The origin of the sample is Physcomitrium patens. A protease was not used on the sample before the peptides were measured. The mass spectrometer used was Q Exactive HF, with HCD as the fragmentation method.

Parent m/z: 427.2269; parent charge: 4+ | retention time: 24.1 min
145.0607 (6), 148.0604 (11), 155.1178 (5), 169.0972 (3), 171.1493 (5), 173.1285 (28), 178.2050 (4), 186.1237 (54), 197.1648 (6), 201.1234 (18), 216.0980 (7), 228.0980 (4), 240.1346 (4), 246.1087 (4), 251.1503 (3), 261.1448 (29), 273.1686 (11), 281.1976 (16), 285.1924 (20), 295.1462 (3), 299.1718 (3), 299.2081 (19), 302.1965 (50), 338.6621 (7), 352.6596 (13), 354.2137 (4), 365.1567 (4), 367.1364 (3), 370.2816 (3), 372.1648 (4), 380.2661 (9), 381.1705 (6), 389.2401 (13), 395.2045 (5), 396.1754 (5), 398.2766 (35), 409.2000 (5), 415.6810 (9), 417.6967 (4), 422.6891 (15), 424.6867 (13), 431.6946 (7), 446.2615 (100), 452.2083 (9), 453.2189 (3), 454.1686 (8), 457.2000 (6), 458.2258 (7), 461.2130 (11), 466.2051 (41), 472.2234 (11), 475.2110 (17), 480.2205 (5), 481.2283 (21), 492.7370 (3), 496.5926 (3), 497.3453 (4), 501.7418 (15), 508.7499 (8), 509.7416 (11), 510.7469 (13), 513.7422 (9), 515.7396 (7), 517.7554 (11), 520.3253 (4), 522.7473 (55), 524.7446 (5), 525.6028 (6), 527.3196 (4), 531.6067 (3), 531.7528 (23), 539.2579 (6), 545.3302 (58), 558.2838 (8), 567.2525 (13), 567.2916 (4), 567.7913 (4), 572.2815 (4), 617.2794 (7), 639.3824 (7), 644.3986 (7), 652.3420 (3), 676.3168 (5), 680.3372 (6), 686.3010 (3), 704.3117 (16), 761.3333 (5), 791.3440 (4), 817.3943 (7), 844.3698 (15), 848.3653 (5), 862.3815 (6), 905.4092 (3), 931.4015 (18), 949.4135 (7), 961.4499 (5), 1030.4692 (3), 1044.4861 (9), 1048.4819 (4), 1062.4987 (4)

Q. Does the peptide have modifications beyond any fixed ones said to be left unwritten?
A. Nope.

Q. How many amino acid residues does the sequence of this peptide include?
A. 17 residues in total.

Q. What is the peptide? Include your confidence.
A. LSGGDHIHSGTVVGKLE (near certain, 99%)

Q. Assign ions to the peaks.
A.
y1 148.06
a2 173.13
b2 201.12
SGT-H2O internal 228.10
b3-H2O 240.13
SGT internal 246.11
y2 261.14
y5(2+) 273.17
VGK internal 285.19
GKL internal 299.21
GGDH internal 367.14
y3 389.24
IHSG internal 395.20
VGKL internal 398.28
b8(2+) 409.20
y4 446.26
b10-H2O(2+) 472.22
b10(2+) 481.23
b11-H2O(2+) 522.75
y5-H2O 527.32
y16(3+) 531.61
b11(2+) 531.75
a6 539.26
y5 545.33
b6 567.25
b12-H2O(2+) 572.28
y6 644.40
a7 652.34
b7 680.34
b8 817.39
b10 961.45
b11-H2O 1044.49
b11 1062.50